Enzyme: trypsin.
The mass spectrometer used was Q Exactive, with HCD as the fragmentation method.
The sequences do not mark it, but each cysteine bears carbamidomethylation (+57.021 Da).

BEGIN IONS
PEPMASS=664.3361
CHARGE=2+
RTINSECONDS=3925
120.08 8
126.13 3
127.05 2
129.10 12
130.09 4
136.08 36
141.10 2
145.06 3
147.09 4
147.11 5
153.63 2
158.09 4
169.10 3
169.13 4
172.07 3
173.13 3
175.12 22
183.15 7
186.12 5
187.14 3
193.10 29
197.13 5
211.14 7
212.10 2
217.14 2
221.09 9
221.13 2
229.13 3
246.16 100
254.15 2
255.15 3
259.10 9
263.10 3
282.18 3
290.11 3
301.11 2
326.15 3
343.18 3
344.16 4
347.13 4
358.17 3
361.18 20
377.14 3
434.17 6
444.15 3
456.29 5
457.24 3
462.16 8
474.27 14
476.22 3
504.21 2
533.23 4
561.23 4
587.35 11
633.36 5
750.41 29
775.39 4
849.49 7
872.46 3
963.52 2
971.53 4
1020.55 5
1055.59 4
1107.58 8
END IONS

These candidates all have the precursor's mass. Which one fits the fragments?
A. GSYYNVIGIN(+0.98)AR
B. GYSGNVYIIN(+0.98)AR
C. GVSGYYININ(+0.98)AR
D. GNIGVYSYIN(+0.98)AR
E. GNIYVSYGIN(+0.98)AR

GYSGNVYIIN(+0.98)AR, option B.

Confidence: confident, 99%
Peaks accounted for: 175.12 is y1 | 246.16 is y2 | 361.18 is y3 | 474.27 is y4 | 587.35 is y5 | 750.41 is y6 | 849.49 is y7 | 963.52 is y8 | 1020.55 is y9 | 1107.58 is y10 | 221.09 is b2 | 158.09 is y1-NH3 | 229.13 is y2-NH3 | 343.18 is y3-H2O | 344.16 is y3-NH3 | 457.24 is y4-NH3 | 290.11 is b3-H2O | 347.13 is b4-H2O | 462.16 is b5-NH3 | 561.23 is b6-NH3 | 193.10 is a2 | 127.05 is internal SG-H2O | 145.06 is internal SG | 172.07 is internal GN | 259.10 is internal SGN | 358.17 is internal SGNV | 136.08 is imm. Y